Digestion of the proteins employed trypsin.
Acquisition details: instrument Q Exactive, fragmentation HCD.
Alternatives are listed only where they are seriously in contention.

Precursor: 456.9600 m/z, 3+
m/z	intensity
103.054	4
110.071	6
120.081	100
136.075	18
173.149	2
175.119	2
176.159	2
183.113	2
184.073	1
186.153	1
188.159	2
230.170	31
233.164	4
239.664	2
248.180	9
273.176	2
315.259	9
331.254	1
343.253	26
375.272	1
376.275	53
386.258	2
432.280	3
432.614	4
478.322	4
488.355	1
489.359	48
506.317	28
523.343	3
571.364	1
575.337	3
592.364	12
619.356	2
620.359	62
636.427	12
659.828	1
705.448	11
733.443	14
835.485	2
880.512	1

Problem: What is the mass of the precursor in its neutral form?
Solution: By the relation M = (m/z − 1.00728) × 3, M is 1367.858 Da.

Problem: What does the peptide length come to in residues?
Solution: A total of 7 residues.

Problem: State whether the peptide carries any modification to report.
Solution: Yes, a TMT 6/10/11-plex tag on the N-terminus and a TMT 6/10/11-plex tag on K7.

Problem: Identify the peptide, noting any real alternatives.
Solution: [TMT6plex]-LYNLFLK[TMT6plex]
Probability correct: 99%

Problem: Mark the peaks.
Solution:
| m/z | ion |
|---|---|
| 120.081 | imm. F |
| 136.075 | imm. Y |
| 230.170 | tag ion |
| 315.259 | a1+ |
| 343.253 | b1+ |
| 376.275 | y1+ |
| 432.280 | y5++ |
| 478.322 | a2+ |
| 489.359 | y2+ |
| 506.317 | b2+ |
| 592.364 | a3+ |
| 620.359 | b3+ |
| 636.427 | y3+ |
| 705.448 | a4+ |
| 733.443 | b4+ |
| 880.512 | b5+ |

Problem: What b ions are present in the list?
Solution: b1, b2, b3, b4 and b5.

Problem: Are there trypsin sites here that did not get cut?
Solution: None present.